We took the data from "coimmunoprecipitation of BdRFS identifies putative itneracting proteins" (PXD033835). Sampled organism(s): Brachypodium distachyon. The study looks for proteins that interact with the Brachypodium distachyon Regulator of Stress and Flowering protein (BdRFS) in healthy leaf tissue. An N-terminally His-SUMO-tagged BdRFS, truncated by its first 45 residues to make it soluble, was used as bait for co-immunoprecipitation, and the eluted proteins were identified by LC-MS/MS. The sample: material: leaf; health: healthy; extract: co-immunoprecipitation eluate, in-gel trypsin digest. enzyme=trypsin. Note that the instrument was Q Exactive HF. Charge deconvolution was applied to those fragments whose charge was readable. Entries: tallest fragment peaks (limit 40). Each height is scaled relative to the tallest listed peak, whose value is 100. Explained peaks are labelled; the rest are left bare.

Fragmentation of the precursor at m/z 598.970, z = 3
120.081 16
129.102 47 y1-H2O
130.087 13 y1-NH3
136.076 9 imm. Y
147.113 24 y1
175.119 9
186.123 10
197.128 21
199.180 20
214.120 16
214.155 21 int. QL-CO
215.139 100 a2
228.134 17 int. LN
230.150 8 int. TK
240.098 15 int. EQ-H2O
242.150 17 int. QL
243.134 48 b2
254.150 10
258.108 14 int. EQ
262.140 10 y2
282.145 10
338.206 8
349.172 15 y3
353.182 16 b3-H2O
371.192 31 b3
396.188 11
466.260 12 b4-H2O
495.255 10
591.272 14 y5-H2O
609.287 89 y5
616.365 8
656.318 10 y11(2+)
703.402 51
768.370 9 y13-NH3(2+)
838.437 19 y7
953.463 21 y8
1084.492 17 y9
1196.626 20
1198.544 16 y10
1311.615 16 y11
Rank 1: LEQLLNMDTKPYSDK
Confidence: 0.99
Other candidates: n/a
Modifications: none
Elemental formula: C78H127N19O27S
Explained intensity: 74%
Bond coverage: 11 of 14
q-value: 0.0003
Taxon: Brachypodium distachyon
Observed mass: 1793.888 Da
Order taken from the database: L1-E2, T9-K10, P11-Y12